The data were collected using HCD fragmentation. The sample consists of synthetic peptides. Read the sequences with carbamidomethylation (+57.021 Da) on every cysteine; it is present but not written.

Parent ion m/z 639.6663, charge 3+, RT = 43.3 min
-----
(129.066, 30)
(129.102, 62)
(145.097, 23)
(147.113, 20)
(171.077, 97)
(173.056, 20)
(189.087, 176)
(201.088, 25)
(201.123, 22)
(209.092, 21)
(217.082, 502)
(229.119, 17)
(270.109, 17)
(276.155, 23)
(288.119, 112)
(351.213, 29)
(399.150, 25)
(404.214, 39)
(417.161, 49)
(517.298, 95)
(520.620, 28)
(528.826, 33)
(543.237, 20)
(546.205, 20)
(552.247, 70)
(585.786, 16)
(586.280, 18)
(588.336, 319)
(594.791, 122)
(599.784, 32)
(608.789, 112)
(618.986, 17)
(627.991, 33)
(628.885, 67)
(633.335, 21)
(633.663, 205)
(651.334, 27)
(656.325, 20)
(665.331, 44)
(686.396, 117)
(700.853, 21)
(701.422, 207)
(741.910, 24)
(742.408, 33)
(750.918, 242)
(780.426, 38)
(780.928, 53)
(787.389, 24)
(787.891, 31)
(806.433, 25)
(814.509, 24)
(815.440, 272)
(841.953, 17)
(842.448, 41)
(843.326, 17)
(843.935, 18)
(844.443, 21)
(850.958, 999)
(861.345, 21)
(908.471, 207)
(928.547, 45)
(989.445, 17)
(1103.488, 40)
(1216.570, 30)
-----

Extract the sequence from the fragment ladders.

The neutral mass calculated from the precursor m/z 639.6663 and charge 3+ is 1915.977 Da.

The y series goes from the C-terminus, and its starting value is water plus a proton (19.018):
y1 147.113: +128.095 = K
y2 276.155: +129.042 = E
y3 404.214: +128.059 = Q
y4 517.298: +113.084 = L/I
y5 588.336: +71.038 = A
y6 701.422: +113.086 = L/I
y7 814.509: +113.087 = L/I
y8 928.547: +114.038 = N
From the final y ion to the whole peptide (MH+): 988.44 = a stretch that the mass alone does not identify

b series from the N-terminal end, starting value H+ (1.007):
b2 217.082: +216.075 = possibly D + T, or E + S
b3 288.119: +71.037 = A
b4 417.161: +129.042 = E
b5 546.205: +129.044 = E
b? 861.345: +315.140 = possibly E + W
b? 989.445: +128.100 = K
b? 1103.488: +114.043 = N
b? 1216.570: +113.082 = L/I

Combined: [gap 216.075]AEE[gap 315.140]KNLLALQEK. These steps give only the mass of each gap. I and L are not distinguished.

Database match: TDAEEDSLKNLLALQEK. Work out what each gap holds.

216.075 Da is TD, whose residues add up to 216.075.
315.140 Da is DSL, whose residues add up to 315.143.
The peptide's calculated mass is 1915.974 Da.

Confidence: 0.99
Peak labels:
147.113: y1
276.155: y2
404.214: y3
517.298: y4
588.336: y5
701.422: y6
351.213: y6 2+
814.509: y7
928.547: y8
528.826: y9 2+
628.885: y11 2+
686.396: y12 2+
750.918: y13 2+
815.440: y14 2+
850.958: y15 2+
908.471: y16 2+
217.082: b2
288.119: b3
417.161: b4
546.205: b5
861.345: b8
989.445: b9
1103.488: b10
552.247: b10 2+
1216.570: b11
608.789: b11 2+
665.331: b12 2+
700.853: b13 2+
129.102: y1-H2O
741.910: y13-H2O 2+
742.408: y13-NH3 2+
806.433: y14-H2O 2+
841.953: y15-H2O 2+
842.448: y15-NH3 2+
270.109: b3-H2O
399.150: b4-H2O
543.237: b10-H2O 2+
599.784: b11-H2O 2+
656.325: b12-H2O 2+
189.087: a2
633.663: precursor-H2O 3+
201.088: internal-AE
201.123: internal-SL